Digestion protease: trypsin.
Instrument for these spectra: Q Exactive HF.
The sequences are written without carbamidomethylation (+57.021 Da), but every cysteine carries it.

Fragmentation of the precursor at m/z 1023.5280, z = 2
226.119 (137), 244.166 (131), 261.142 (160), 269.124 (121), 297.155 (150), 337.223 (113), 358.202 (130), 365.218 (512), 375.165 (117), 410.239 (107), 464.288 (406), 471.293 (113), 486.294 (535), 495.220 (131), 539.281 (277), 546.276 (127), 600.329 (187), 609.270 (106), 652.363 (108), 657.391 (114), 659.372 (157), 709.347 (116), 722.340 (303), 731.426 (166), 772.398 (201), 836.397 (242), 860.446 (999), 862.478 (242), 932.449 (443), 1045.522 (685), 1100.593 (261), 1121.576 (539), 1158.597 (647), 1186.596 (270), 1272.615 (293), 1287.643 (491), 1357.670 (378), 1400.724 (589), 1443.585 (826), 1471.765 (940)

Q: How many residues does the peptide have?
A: Peptide length = 18 residues.

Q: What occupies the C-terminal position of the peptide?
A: It is lysine (K).

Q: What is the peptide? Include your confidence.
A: TFTPQALEILCDSVLNPK (confidence 99%)

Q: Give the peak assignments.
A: 244.166 [y2 +PK] | 358.202 [y3 +N] | 471.293 [y4 +L] | 657.391 [y6 +SV] | 772.398 [y7 +D] | 932.449 [y8 +C] | 1045.522 [y9 +L] | 1158.597 [y10 +I] | 1287.643 [y11 +E] | 1400.724 [y12 +L] | 1471.765 [y13 +A] | 652.363 [internal PQALEI]

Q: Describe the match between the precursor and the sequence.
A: Against the calculated m/z of 1023.5324, the error is -4.3 ppm.